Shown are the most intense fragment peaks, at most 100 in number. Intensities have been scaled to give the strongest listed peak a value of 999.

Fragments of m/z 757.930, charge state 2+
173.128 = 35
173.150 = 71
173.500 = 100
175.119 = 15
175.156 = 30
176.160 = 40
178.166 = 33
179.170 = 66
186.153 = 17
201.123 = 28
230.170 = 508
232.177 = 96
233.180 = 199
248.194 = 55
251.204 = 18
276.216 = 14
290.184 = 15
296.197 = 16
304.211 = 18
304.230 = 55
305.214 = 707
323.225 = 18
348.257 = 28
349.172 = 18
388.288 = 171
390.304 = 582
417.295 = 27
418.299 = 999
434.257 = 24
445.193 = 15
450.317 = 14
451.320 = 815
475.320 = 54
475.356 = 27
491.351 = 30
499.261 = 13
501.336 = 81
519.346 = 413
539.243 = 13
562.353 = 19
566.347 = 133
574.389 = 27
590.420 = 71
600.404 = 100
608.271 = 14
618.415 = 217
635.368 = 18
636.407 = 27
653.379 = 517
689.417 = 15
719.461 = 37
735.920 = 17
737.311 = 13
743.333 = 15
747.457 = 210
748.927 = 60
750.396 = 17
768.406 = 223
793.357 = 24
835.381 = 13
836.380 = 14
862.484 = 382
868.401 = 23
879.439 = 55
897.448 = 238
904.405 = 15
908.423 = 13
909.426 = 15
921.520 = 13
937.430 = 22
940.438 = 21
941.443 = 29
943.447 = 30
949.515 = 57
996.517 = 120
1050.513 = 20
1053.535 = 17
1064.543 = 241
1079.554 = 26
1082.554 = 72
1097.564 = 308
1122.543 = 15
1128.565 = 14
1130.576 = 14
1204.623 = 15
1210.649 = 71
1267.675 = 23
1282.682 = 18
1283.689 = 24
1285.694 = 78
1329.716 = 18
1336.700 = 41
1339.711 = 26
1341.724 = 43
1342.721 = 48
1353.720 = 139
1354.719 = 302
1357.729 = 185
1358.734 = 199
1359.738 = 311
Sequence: [+304.2071]-ITVEDSDK[+304.2071] (0.99)
Mods: a TMTpro tag on the N-terminus and a TMTpro tag on K8
Theoretical neutral mass: 1513.8485 Da
Matched intensity: 64%
Backbone bonds with an ion: 7 of 7
Peak labels:
- 173.128: internal TV-CO
- 201.123: internal TV
- 305.214: whole tag
- 390.304: a1
- 418.299: b1
- 445.193: internal TVED
- 451.320: y1
- 491.351: a2
- 501.336: b2-H2O
- 519.346: b2
- 566.347: y2
- 590.420: a3
- 600.404: b3-H2O
- 618.415: b3
- 635.368: y3-H2O
- 653.379: y3
- 719.461: a4
- 747.457: b4
- 748.927: parent-H2O(2+)
- 750.396: y4-H2O
- 768.406: y4
- 862.484: b5
- 879.439: y5-H2O
- 897.448: y5
- 921.520: a6
- 949.515: b6
- 996.517: y6
- 1064.543: b7
- 1079.554: y7-H2O
- 1097.564: y7

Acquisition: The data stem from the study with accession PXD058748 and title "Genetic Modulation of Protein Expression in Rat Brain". Taxon: Rattus norvegicus. Experimental condition: material: whole brain. Proteins were digested with trypsin. Run on Orbitrap Fusion, fragmented with HCD.